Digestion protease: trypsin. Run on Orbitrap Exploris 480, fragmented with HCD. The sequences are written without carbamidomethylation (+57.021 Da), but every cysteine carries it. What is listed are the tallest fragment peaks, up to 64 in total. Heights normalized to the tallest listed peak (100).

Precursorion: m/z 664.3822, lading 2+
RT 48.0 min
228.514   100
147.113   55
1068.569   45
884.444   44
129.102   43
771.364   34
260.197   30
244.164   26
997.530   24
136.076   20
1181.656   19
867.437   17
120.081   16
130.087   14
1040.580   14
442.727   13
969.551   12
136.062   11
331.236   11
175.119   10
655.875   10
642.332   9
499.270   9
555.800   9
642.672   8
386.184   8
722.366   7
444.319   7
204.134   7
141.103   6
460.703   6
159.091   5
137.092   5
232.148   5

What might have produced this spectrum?
RQVEEEILALK, high

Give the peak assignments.
129.10 y1-H2O
130.09 y1-NH3
147.11 y1
260.20 y2
331.24 y3
386.18 b6++
442.73 b7++
444.32 y4
499.27 b8++
655.88 parent-NH3++
771.36 b6
884.44 b7
997.53 b8
1040.58 a9
1068.57 b9
1181.66 b10

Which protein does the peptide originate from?
Plectin (PLEC, Q15149), residues 2058 to 2068.

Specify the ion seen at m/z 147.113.
The signal at m/z 147.113 is annotated y1: the last residue (K), charge 1+.

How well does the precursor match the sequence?
We calculate m/z 664.3826, so the error is -0.7 ppm.